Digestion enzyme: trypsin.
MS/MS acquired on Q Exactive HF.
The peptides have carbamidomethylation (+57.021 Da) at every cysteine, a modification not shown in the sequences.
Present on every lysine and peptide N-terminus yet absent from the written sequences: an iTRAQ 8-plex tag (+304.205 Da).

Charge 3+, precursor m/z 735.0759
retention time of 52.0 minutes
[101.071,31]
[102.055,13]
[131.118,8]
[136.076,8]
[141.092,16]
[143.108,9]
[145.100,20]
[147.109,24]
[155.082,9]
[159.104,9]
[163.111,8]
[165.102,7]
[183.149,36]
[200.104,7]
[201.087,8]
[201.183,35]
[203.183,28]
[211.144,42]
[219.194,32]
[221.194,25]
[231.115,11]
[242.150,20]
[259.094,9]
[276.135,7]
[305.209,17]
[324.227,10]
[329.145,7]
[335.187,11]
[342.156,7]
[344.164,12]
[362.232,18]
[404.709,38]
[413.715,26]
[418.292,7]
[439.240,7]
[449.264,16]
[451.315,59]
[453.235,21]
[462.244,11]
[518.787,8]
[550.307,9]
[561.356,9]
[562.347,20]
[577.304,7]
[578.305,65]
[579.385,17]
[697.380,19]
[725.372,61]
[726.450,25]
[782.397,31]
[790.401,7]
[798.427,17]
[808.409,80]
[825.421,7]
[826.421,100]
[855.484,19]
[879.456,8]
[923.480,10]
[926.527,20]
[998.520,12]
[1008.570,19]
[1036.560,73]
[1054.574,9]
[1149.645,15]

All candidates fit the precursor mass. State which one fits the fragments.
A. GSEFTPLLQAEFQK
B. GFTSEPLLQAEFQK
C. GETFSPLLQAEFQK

Candidate A.

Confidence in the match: almost certain, 99%
Marked peaks: 826.421 [b5] | 808.409 [b5-H2O] | 1036.560 [b7] | 578.305 [b3] | 725.372 [b4] | 451.315 [y1] | 211.144 [int PL] | 183.149 [int PL-CO] | 101.071 [Imm-Q] | 726.450 [y3] | 562.347 [y2-NH3] | 926.527 [y5] | 242.150 [int LQ] | 855.484 [y4] | 697.380 [a4] | 362.232 [b1] | 579.385 [y2] | 798.427 [a5] | 305.209 [intact tag] | 449.264 [b2] | 1149.645 [b8] | 102.055 [Imm-E] | 324.227 [int PLL] | 923.480 [b6] | 1054.574 [y6] | 550.307 [a3] | 518.787 [y6-H2O++] | 201.087 [int AE] | 329.145 [int QAE] | 200.104 [int QA] | 276.135 [int FQ]